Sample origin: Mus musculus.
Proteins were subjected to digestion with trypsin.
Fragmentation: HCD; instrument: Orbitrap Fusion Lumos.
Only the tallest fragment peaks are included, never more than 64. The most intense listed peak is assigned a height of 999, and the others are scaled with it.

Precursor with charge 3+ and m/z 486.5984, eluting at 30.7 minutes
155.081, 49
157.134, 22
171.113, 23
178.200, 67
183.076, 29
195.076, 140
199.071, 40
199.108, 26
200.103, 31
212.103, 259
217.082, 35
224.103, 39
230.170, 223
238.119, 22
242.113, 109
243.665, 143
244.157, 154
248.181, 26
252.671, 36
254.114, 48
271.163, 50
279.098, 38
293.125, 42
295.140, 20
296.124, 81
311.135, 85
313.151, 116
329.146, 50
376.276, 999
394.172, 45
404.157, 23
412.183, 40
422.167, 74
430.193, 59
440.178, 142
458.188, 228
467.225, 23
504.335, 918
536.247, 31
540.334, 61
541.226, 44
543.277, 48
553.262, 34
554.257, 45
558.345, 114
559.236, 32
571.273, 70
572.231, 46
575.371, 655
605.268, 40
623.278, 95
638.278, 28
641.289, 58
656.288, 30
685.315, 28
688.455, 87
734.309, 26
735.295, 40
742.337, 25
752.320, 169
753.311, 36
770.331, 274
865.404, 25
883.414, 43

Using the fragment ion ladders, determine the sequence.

The precursor at m/z 486.5984 with charge 3+ has a neutral mass of 1456.773 Da.

y ladder, starting at 19.018 for water plus a proton, read from the C-terminus:
y1 376.276: +357.258 = K(+229.16)
y2 504.335: +128.059 = Q
y3 575.371: +71.036 = A
y4 688.455: +113.084 = L/I
Delta mass, final y ion to intact peptide (MH+): 769.33 = unidentified residues

b-ion series, N-terminus onward, starting at 1.007 (a proton):
b2 212.103: +211.096 = a mass that would fit N + P
b3 313.151: +101.048 = T
b5 467.225: +154.074 = a mass that would fit G + P
b6 554.257: +87.032 = S
b7 641.289: +87.032 = S
b8 770.331: +129.042 = E
b9 883.414: +113.083 = L/I
Remaining mass between the last b ion and MH+ - H2O: 556.36 = unidentified residues

Together the steps give [211.096 Da]T[154.074 Da]SSELAQK[+229.1629], with each open stretch written as its mass. L is written for L/I.

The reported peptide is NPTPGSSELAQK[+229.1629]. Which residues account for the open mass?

211.096 = NP (calculated 211.096)
154.074 = PG (calculated 154.074)
Total: 1456.772 Da calculated, 1456.773 Da from the precursor.

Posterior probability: 98%
Peak identities: 155.081 internal PG | 171.113 internal PT-CO | 195.076 b2-NH3 | 199.071 internal SE-H2O | 199.108 internal PT | 200.103 internal AQ | 212.103 b2 | 217.082 internal SE | 224.103 internal PGS-H2O | 230.170 intact tag | 242.113 internal PGS | 244.157 y2-NH3²⁺ | 252.671 y2²⁺ | 295.140 b3-H2O | 296.124 b3-NH3 | 313.151 b3 | 329.146 internal PGSS | 376.276 y1 | 458.188 internal PGSSE | 467.225 b5 | 504.335 y2 | 536.247 b6-H2O | 554.257 b6 | 558.345 y3-NH3 | 571.273 internal PGSSEL | 575.371 y3 | 623.278 b7-H2O | 641.289 b7 | 688.455 y4 | 742.337 a8 | 752.320 b8-H2O | 753.311 b8-NH3 | 770.331 b8 | 865.404 b9-H2O | 883.414 b9